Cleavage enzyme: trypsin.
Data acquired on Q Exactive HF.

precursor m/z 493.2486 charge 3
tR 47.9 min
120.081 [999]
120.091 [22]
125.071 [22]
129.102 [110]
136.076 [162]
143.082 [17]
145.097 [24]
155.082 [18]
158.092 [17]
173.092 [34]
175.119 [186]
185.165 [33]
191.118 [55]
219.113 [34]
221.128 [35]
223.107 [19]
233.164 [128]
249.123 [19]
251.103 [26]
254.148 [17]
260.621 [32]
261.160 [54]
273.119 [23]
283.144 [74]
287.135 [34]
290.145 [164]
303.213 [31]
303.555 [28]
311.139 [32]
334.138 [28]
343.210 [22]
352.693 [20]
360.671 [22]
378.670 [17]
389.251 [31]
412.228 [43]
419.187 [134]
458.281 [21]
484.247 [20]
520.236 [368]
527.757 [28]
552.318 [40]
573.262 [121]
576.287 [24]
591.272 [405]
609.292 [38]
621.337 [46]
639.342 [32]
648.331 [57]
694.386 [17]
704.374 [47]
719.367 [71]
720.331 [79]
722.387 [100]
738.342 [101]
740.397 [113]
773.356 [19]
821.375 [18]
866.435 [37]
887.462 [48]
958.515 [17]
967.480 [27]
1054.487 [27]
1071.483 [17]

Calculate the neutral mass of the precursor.
In daltons, 1476.724, from (m/z − 1.00728) × 3.

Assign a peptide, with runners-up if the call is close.
KLFYSTFATEDR
Estimated confidence: 99%

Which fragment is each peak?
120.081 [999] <imm(F)>
120.091 [22] <none>
125.071 [22] <none>
129.102 [110] <none>
136.076 [162] <imm(Y)>
143.082 [17] <none>
145.097 [24] <int AT-CO>
155.082 [18] <int AT-H2O>
158.092 [17] <y(1)-NH3+>
173.092 [34] <int AT>
175.119 [186] <y(1)+>
185.165 [33] <none>
191.118 [55] <int FA-CO>
219.113 [34] <int FA>
221.128 [35] <int TF-CO>
223.107 [19] <int YS-CO>
233.164 [128] <int LF-CO>
249.123 [19] <int TF>
251.103 [26] <int YS>
254.148 [17] <none>
260.621 [32] <y(4)++>
261.160 [54] <int LF>
273.119 [23] <y(2)-NH3+>
283.144 [74] <int FY-CO>
287.135 [34] <y(5)-H2O++>
290.145 [164] <y(2)+>
303.213 [31] <none>
303.555 [28] <none>
311.139 [32] <int FY>
334.138 [28] <none>
343.210 [22] <none>
352.693 [20] <none>
360.671 [22] <y(6)-H2O++>
378.670 [17] <none>
389.251 [31] <b(3)+>
412.228 [43] <none>
419.187 [134] <y(3)+>
458.281 [21] <none>
484.247 [20] <none>
520.236 [368] <y(4)+>
527.757 [28] <none>
552.318 [40] <b(4)+>
573.262 [121] <y(5)-H2O+>
576.287 [24] <none>
591.272 [405] <y(5)+>
609.292 [38] <none>
621.337 [46] <b(5)-H2O+>
639.342 [32] <b(5)+>
648.331 [57] <none>
694.386 [17] <none>
704.374 [47] <none>
719.367 [71] <none>
720.331 [79] <y(6)-H2O+>
722.387 [100] <b(6)-H2O+>
738.342 [101] <y(6)+>
740.397 [113] <b(6)+>
773.356 [19] <none>
821.375 [18] <y(7)-H2O+>
866.435 [37] <none>
887.462 [48] <b(7)+>
958.515 [17] <none>
967.480 [27] <none>
1054.487 [27] <none>
1071.483 [17] <none>